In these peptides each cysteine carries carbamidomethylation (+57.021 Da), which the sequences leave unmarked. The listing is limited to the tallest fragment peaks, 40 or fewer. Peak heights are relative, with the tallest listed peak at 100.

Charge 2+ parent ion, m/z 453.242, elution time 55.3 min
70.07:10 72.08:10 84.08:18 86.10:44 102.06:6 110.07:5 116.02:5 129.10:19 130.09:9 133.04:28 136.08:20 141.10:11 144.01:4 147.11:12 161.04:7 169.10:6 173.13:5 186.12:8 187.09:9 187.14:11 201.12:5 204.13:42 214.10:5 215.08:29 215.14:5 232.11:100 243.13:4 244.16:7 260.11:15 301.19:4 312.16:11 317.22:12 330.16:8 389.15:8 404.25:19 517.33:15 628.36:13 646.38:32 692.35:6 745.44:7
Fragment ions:
* 72.08 = immonium V
* 84.08 = immonium K-NH3
* 86.10 = immonium L/I
* 102.06 = immonium E
* 129.10 = y1-H2O
* 130.09 = y1-NH3
* 133.04 = a1
* 147.11 = y1
* 173.13 = internal LS-CO
* 186.12 = y2-H2O
* 201.12 = internal LS
* 204.13 = y2
* 215.14 = internal EL-CO
* 232.11 = a2
* 243.13 = internal EL
* 260.11 = b2
* 312.16 = internal ELS-H2O
* 317.22 = y3
* 330.16 = internal ELS
* 389.15 = b3
* 404.25 = y4
* 517.33 = y5
* 628.36 = y6-H2O
* 646.38 = y6
* 745.44 = y7
Candidate sequences: {"CVELSIGK": "99%"}
Mods: only the fixed ones; Calculated mass: 904.4688 Da; Intensity explained: 77%; Backbone bonds with an ion: 7 of 7; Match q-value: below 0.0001

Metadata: The sample originates from Mytilus edulis. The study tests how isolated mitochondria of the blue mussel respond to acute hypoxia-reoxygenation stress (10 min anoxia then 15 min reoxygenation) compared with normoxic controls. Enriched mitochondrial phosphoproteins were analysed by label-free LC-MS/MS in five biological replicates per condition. Conditions of this sample: material: digestive gland mitochondria; extract: phosphoprotein enrichment; treatment: hypoxia-reoxygenation (10 min anoxia, 15 min reoxygenation). Digestion: trypsin. Instrument for these spectra: Q Exactive.